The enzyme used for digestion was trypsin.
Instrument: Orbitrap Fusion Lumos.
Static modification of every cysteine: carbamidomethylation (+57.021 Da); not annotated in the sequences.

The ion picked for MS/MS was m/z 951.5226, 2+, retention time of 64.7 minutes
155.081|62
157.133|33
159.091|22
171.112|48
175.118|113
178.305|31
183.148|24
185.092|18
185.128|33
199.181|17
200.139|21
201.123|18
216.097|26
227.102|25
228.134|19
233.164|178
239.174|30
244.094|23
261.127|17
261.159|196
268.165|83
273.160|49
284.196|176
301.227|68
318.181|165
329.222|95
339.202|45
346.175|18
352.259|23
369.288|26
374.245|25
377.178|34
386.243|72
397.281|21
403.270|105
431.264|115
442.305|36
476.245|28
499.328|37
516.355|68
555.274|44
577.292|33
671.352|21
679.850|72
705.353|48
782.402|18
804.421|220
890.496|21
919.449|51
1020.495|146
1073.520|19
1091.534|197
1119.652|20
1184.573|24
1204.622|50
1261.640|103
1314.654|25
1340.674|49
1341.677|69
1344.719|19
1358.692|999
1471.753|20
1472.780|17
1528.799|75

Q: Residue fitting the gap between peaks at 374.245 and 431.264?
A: For a gap of 57.019, the match is glycine (G), with residue mass 57.021.

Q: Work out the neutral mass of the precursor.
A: 1901.031 Da, where the mass equals 2 times (m/z − 1.00728).

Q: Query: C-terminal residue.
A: Arginine, written R.

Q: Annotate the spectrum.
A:
internal-PG: 155.081
internal-LA-CO: 157.133
internal-LG: 171.112
y1: 175.118
internal-LA: 185.128
internal-VQ-CO: 200.139
internal-TV: 201.123
internal-VQ: 228.134
a2: 233.164
b2: 261.159
internal-GLP: 268.165
internal-LGL: 284.196
internal-FLG: 318.181
internal-PGLA: 339.202
b3: 374.245
y3: 377.178
a4: 403.270
b4: 431.264
y4: 476.245
internal-PGLATD: 555.274
y5: 577.292
y13++: 679.850
y6: 705.353
y7: 804.421
y8: 919.449
y9: 1020.495
y10-H2O: 1073.520
y10: 1091.534
y11: 1204.622
y12: 1261.640
y13-H2O: 1340.674
y13-NH3: 1341.677
y13: 1358.692
y15: 1528.799

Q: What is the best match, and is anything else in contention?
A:
1) LFLGLPGLATDVQTVSN(+0.98)R: very strong, 98%

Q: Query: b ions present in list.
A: b2, b3 and b4.